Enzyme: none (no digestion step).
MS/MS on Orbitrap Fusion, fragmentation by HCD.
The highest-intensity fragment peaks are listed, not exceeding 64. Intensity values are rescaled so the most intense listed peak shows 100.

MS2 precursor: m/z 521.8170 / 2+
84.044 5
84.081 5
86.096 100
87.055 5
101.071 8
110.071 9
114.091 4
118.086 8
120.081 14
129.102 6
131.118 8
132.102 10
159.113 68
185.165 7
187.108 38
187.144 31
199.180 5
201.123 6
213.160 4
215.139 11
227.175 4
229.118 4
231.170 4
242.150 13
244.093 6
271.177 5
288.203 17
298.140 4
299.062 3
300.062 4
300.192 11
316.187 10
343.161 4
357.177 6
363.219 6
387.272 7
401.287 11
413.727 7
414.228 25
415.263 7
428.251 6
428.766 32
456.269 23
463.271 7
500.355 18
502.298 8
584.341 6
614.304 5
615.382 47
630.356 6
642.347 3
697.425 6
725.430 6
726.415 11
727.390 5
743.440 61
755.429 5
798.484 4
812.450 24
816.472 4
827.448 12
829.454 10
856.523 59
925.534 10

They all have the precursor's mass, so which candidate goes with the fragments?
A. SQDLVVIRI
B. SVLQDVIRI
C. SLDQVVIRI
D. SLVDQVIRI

Select B (SVLQDVIRI). Matched ions (b and y): 7 for A, 14 for B, 8 for C and 10 for D.

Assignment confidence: 0.99
Annotation:
- 84.044: immonium Q-NH3
- 86.096: immonium L/I
- 101.071: immonium Q
- 114.091: y1-H2O
- 132.102: y1
- 159.113: a2
- 185.165: internal VL-CO
- 187.108: b2
- 213.160: internal VL
- 242.150: internal LQ
- 244.093: internal QD
- 271.177: y2-NH3
- 288.203: y2
- 300.192: b3
- 343.161: internal QDV
- 357.177: internal LQD
- 363.219: y6-H2O^2
- 401.287: y3
- 428.251: b4
- 428.766: y7^2
- 456.269: b8^2
- 500.355: y4
- 615.382: y5
- 642.347: b6
- 725.430: y6-H2O
- 726.415: y6-NH3
- 743.440: y6
- 755.429: b7
- 856.523: y7
Further peaks fit a co-eluting peptide: KQVDLIDLV, 2+, precursor 521.81. Ions: y1 118.086, y2 231.170, b5 584.341, b6 697.425, b7 812.450, b8 925.534